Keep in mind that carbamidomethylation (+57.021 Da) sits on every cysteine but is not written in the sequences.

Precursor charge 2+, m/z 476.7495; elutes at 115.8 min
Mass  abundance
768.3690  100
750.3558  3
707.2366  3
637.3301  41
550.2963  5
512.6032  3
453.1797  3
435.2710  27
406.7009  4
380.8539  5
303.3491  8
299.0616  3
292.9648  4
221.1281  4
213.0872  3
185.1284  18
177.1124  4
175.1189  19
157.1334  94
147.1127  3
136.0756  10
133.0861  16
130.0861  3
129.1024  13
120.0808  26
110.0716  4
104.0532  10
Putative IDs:
1. AIMSDFLR - 99%
Molecular formula: C42H69N11O12S | Error: -0.4 ppm | Intensity explained: 79% | Cleavages seen: 5 of 7 | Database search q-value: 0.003 | Neutral mass: 951.484 Da | Order taken from the database: A1-I2, F6-L7
Assigned peaks: M immonium = 104.0532; F immonium = 120.0808; a2 = 157.1334; y1 = 175.1189; b2 = 185.1284; y3 = 435.2710; y4 = 550.2963; y5 = 637.3301; y6-H2O = 750.3558; y6 = 768.3690

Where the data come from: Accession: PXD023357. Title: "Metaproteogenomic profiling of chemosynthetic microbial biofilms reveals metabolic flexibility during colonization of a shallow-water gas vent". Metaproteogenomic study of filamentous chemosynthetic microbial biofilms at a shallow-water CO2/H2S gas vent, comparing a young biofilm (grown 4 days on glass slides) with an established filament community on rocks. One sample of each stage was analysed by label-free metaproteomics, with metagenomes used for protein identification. Sample conditions: organism: microbial mat metagenome (Epsilon- and Gammaproteobacteria); material: filamentous microbial biofilm; setting: shallow-water marine gas vent, about 3 m depth; extract: total protein, Laemmli buffer and urea, in-gel trypsin digest; method: label-free nanoLC-MS/MS, C18, Q Exactive HF, data-dependent acquisition. Enzyme used for proteolysis: trypsin.